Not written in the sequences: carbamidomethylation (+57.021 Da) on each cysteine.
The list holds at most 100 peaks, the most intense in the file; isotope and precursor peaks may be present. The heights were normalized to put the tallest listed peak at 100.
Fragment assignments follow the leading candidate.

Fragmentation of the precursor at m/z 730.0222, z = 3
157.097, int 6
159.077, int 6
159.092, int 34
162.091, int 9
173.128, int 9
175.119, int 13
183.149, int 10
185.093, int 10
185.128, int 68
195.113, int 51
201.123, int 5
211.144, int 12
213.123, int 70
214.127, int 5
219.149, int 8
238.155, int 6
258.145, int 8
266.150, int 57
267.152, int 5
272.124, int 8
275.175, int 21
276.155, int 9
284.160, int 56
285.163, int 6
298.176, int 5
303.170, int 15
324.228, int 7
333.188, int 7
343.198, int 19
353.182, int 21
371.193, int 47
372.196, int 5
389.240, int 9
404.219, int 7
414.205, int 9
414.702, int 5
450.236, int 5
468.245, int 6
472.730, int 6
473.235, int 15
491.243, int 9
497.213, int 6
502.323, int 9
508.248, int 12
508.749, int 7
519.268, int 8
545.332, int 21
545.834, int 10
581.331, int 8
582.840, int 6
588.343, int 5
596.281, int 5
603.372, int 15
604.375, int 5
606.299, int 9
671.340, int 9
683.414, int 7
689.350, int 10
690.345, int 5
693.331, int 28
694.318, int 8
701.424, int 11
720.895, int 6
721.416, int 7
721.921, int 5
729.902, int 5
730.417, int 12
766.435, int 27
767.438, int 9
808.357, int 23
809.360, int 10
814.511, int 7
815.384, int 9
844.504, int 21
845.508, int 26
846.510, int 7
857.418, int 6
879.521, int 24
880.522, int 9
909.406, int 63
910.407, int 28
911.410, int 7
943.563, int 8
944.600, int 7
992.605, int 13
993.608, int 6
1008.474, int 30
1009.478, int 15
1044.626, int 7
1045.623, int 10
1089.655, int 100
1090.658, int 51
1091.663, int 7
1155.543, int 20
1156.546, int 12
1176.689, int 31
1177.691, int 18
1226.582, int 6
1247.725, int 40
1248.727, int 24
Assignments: y1 +R 175.119, y3 +SA 333.188, y4 +W 519.268, y5 +S 606.299, y6 +S 693.331, y7 +D 808.357, y8 +T 909.406, y9 +V 1008.474, y10 +F 1155.543, y11 +A 1226.582, b2 +[Delta:H(2)C(2)]-IY 303.170, b3 +T 404.219, b6 +SPT 689.350, b4-H2O 473.235, b6-H2O 671.340, b7-H2O 857.418, a2 275.175, imm(W) 159.092, y7 M+1 809.360, y8 M+1 910.407, y8 M+2 911.410, y9 M+1 1009.478, y10 M+1 1156.546
Best match: [Delta:H(2)C(2)]-IYTSPTWSAFVTDSSWSAR
Estimated confidence: probable
PTMs: an acetaldehyde adduct on the N-terminus
Explained intensity: 25%
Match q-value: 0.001
Neutral mass: 2187.045 Da

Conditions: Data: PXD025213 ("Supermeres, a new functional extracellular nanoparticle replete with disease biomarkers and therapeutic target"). Sample source (organism): Homo sapiens. Peptides were produced with trypsin as the protease. How were the spectra acquired? On Q Exactive Plus, using HCD.